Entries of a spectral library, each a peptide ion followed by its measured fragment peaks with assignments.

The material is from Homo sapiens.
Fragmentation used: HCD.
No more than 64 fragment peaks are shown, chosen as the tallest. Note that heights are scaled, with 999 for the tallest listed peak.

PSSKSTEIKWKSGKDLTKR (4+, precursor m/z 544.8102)
#1 (129.102 999)
#2 (137.116 397)
#3 (256.129 349)
#4 (175.119 288) y1
#5 (694.059 278) y18 3+ isotope
#6 (185.092 277) b2
#7 (136.076 240)
#8 (157.097 238) a2
#9 (385.172 234)
#10 (990.359 232)
#11 (272.124 182) b3
#12 (609.854 152) y10 2+
#13 (889.000 149) y15 2+
#14 (904.523 146) y8
#15 (693.724 140) y18 3+
#16 (804.295 139)
#17 (632.375 137) y5
#18 (110.072 134)
#19 (201.086 132)
#20 (102.055 113) Imm-E
#21 (501.279 104)
#22 (181.139 100)
#23 (516.814 98) y9 2+
#24 (664.716 95) y17 3+
#25 (228.135 94)
#26 (675.252 92)
#27 (417.168 91)
#28 (147.076 87)
#29 (430.242 84)
#30 (404.262 83) y3
#31 (408.236 80)
#32 (187.072 80)
#33 (216.134 79)
#34 (697.382 77)
#35 (673.899 74) y11 2+
#36 (749.879 67)
#37 (101.071 67)
#38 (159.092 66) Imm-W
#39 (517.341 63) y4
#40 (487.296 61) y12 3+
#41 (120.081 60)
#42 (516.311 58)
#43 (933.333 58)
#44 (787.395 58)
#45 (286.141 58) b6-NH3 2+
#46 (159.076 56)
#47 (298.153 55)
#48 (342.130 55)
#49 (540.299 53) parent-H2O 4+
#50 (259.093 53)
#51 (488.267 52)
#52 (198.125 52)
#53 (452.763 51) y8 2+
#54 (274.187 51)
#55 (540.554 51) parent-NH3 4+
#56 (147.113 51)
#57 (139.087 50)
#58 (717.336 50) b7
#59 (845.482 48) y14 2+
#60 (130.050 31)
#61 (539.274 29)
#62 (593.331 29)
#63 (241.082 29)
#64 (601.338 29) y10-NH3 2+
Probability correct: 99%